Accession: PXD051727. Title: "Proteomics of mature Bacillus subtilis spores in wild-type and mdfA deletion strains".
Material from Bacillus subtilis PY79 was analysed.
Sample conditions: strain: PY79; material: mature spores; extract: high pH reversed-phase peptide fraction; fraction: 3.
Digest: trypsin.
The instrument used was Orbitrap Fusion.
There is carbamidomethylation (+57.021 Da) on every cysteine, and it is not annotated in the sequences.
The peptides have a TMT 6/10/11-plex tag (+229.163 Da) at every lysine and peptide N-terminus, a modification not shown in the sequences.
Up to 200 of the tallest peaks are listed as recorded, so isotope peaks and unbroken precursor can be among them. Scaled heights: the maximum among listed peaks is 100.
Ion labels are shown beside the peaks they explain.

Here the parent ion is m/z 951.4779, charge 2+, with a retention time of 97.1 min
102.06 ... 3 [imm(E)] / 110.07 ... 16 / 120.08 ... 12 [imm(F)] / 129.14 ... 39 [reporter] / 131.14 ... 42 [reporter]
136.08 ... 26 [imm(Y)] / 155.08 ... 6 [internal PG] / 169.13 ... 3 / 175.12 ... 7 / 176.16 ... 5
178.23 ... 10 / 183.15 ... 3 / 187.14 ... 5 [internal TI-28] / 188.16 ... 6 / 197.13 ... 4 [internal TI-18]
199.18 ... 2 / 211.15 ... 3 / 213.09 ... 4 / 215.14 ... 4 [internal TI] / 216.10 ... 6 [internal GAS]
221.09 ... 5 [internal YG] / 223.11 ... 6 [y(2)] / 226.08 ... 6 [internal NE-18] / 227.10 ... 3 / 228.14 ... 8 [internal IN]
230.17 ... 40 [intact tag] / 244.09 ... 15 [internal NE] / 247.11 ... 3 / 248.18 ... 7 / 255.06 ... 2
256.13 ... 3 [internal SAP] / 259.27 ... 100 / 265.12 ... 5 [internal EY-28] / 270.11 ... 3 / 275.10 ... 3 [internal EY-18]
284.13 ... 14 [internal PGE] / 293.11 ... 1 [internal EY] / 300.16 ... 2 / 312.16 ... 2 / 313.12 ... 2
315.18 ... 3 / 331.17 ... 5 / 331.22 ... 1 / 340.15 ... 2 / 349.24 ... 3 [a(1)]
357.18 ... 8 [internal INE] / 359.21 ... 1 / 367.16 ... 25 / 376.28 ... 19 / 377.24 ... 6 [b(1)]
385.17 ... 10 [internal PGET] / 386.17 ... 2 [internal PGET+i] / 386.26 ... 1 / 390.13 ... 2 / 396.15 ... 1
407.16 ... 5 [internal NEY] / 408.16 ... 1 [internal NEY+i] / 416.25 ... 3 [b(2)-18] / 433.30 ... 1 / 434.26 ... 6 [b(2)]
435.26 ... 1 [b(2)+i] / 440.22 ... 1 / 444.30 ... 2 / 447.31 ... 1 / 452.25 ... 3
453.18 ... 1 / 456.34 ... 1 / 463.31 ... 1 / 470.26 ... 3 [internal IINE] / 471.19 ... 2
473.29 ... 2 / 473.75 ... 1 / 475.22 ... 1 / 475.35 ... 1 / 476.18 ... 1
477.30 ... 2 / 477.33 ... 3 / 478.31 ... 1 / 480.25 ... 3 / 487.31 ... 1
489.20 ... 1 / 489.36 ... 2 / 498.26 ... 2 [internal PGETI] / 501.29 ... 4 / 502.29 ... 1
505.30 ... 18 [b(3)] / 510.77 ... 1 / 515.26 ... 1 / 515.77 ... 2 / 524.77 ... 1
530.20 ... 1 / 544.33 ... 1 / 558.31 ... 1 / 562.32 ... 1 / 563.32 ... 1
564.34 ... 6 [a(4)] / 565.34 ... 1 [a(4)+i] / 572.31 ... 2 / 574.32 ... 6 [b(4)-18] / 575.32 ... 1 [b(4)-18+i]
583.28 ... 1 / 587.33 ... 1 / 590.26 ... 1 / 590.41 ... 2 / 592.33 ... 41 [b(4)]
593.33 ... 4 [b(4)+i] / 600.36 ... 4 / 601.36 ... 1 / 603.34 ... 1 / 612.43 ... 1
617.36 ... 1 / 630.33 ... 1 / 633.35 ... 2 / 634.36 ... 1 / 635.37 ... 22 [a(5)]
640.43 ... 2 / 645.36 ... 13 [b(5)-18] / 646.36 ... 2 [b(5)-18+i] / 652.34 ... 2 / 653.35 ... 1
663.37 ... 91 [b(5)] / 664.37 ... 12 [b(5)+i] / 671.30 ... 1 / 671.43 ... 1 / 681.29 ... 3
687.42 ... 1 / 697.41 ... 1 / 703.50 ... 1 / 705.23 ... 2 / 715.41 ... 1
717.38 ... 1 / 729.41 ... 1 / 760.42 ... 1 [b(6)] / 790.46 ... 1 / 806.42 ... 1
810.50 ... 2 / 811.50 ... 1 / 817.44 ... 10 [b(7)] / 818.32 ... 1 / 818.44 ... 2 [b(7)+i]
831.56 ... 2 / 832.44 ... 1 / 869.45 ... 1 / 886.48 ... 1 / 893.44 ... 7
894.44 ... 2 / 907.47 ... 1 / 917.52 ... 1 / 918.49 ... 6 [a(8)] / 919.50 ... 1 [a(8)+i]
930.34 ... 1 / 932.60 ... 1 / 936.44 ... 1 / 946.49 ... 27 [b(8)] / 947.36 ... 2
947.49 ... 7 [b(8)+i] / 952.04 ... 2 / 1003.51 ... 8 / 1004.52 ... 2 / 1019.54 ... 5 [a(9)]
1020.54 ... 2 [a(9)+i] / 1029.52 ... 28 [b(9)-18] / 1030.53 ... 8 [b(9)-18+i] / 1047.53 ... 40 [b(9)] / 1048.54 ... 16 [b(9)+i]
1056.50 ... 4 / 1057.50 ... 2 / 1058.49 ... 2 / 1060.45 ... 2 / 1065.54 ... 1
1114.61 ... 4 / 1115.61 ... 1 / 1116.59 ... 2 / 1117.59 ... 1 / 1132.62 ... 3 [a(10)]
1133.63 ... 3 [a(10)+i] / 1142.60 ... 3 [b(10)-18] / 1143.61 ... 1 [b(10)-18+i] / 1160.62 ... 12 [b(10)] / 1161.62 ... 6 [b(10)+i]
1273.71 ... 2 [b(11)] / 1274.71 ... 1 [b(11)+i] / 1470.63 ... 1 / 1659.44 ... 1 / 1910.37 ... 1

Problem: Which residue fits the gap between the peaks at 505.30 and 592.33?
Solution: For a gap of 87.03, the match is serine (S), with residue mass 87.03.

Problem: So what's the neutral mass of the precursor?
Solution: 1900.941 Da, the result of (m/z minus 1.00728) times 2.

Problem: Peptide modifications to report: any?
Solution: No, nothing to report.

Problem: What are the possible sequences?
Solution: FGASAPGETIINEYGF
Probability correct: 99%

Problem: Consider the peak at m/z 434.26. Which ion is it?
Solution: What appears at m/z 434.26 is b(2), namely the first 2 residues (FG), charge 1+.

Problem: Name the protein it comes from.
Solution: Transketolase (tkt, P45694), residues 637 to 652.

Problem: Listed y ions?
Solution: y2.